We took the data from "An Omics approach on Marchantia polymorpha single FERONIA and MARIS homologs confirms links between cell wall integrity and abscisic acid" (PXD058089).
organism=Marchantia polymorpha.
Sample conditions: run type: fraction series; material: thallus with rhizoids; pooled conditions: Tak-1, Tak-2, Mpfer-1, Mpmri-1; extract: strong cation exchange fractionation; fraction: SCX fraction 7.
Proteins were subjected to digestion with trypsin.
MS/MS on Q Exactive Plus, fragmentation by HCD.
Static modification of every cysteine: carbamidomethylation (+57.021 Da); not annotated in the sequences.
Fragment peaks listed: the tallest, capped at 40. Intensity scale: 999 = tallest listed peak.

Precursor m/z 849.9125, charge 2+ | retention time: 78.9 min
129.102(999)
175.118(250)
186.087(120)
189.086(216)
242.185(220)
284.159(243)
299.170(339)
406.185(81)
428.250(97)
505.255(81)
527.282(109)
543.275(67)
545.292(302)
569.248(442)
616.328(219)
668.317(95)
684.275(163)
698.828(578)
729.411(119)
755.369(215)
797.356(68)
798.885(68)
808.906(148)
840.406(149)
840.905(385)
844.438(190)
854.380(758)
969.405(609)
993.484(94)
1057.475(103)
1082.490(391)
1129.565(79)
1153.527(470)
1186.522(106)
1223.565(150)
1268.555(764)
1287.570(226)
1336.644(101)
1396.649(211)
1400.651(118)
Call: QGIITEEM(+15.99)LYCAVR - very high
Modified residues: oxidation on M8
Molecular formula: C72H119N19O24S2
Precursor mass error: -0.7 ppm
Bond coverage: 8 of 13
Protein match: ThiC-associated domain-containing protein (AXG93_1278s1140, A0A176WS42)
Taxon: Marchantia polymorpha
Fragment assignments: y1 = 175.118; b2 = 186.087; b3 = 299.170; y4 = 505.255; y5 = 668.317; p-H2O^2 = 840.905; y8-CH4SO = 993.484; y8 = 1057.475; y9 = 1186.522; y10-CH4SO = 1223.565; y10 = 1287.570; y11-CH4SO = 1336.644; y11 = 1400.651
Probable second peptide in the scan: TSIKDALDGLDYACR, 2+, precursor 849.41. Ions: b2 = 189.086; y3 = 406.185; b5 = 545.292; y4 = 569.248; b6 = 616.328; y5 = 684.275; b7 = 729.411; y6 = 797.356; b8 = 844.438; y7 = 854.380; y8 = 969.405; y9 = 1082.490; b11 = 1129.565; y10 = 1153.527; y11 = 1268.555; y12 = 1396.649